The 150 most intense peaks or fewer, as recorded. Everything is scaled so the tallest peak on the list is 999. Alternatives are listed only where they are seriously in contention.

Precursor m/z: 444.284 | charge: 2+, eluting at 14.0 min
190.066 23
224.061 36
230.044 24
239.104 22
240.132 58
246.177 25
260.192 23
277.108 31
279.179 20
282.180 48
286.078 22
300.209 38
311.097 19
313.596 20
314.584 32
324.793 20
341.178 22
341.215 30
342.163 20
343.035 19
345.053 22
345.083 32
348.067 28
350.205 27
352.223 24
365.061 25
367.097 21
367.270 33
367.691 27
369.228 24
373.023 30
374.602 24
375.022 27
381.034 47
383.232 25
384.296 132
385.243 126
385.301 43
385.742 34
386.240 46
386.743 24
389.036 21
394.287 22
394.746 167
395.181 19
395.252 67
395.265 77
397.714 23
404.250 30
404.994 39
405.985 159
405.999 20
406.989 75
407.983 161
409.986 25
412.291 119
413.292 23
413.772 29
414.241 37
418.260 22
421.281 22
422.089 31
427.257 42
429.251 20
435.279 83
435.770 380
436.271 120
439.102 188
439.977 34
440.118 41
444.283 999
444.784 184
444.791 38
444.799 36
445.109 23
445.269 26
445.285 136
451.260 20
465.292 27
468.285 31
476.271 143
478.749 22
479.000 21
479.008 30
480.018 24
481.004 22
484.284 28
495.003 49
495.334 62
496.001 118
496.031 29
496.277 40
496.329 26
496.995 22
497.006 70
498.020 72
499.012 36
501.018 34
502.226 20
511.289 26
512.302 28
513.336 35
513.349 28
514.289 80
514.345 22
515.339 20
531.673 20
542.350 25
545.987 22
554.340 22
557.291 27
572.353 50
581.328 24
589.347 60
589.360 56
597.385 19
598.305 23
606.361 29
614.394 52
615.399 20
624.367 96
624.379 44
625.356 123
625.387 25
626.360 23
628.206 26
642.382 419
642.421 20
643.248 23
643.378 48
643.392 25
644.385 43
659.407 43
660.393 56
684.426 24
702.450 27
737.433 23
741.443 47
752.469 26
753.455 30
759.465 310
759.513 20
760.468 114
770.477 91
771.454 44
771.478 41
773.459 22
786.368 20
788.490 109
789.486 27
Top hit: KGLLTEKV
Certainty: 99%
Mods: none | Calculated mass: 886.5488 Da | Bonds covered: 7 of 7 | Protein match: BLOC-1-related complex subunit 7 (Borcs7, Q9CRC6) | Species: Mus musculus | Measured neutral mass: 886.553 Da | Residues the ladder does not order: none
Fragment ions: [(246.177, "y2"), (282.180, "b3-NH3"), (384.296, "a4"), (385.243, "int(GLLT)"), (385.301, "a4 isotope"), (394.287, "b4-H2O"), (395.265, "b4-NH3"), (412.291, "b4"), (413.292, "b4 isotope"), (435.279, "precursor-H2O++"), (435.770, "precursor-NH3++"), (436.271, "precursor-NH3++ isotope"), (444.283, "precursor++"), (444.784, "precursor++ isotope"), (476.271, "y4"), (495.334, "b5-H2O"), (513.336, "b5"), (589.360, "y5"), (624.367, "b6-H2O"), (625.356, "b6-NH3"), (626.360, "b6-NH3 isotope"), (642.382, "b6"), (684.426, "y6-H2O"), (702.450, "y6"), (741.443, "y7-H2O"), (752.469, "b7-H2O"), (753.455, "b7-NH3"), (759.465, "y7"), (760.468, "y7 isotope"), (770.477, "b7"), (771.478, "b7 isotope")]

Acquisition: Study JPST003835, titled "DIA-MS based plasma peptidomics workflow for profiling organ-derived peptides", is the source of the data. Source organism: Mus musculus. The sample: material: plasma; extract: endogenous peptide extract. These are peptides measured without any protease digest. The instrument in this experiment was timsTOF HT.